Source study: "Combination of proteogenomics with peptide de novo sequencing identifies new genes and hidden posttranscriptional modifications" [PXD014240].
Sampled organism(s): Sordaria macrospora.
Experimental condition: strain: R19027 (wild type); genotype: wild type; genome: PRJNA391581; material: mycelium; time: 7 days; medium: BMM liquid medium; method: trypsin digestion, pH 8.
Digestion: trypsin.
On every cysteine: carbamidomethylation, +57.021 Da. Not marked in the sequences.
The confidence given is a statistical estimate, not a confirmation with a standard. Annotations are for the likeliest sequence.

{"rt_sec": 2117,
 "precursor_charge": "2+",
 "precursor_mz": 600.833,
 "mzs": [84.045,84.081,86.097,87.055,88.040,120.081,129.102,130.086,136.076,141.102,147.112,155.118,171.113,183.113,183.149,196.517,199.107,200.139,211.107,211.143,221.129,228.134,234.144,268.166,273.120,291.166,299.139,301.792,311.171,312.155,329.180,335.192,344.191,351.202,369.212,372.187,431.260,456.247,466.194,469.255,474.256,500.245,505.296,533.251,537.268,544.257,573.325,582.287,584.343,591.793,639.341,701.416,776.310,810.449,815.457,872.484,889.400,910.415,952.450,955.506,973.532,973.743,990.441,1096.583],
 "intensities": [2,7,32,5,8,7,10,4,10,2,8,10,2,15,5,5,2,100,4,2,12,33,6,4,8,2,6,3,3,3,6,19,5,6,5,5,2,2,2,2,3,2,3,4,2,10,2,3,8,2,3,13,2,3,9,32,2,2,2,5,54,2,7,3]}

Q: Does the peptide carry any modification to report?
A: Negative.

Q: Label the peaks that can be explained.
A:
mz,ion
147.11,y1 +K
234.14,y2 +S
335.19,y3 +T
505.30,y5 +GI
701.42,y7 +VP
815.46,y8 +N
872.48,y9 +G
973.53,y10 +T
228.13,b2 +NL
329.18,b3 +T
500.25,b5 +GN
129.10,y1-H2O
130.09,y1-NH3
584.34,y6-H2O
955.51,y10-H2O
211.11,b2-NH3
311.17,b3-H2O
312.16,b3-NH3
582.29,b6-NH3
87.06,a1
200.14,a2
171.11,GI internal
268.17,PGI internal
273.12,TGN internal
369.21,PGIT internal
372.19,TGNV internal
456.25,PGITS internal
84.08,immonium K-NH3
86.10,immonium L/I

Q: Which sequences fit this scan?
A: NLTGNVPGITSK
Est. probability: 99%
Runners-up: -

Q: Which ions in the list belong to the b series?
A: b2, b3 and b5.

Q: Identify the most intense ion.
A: m/z 200.139 corresponds to a2, i.e. the first 2 residues (NL), charge 1+, minus CO.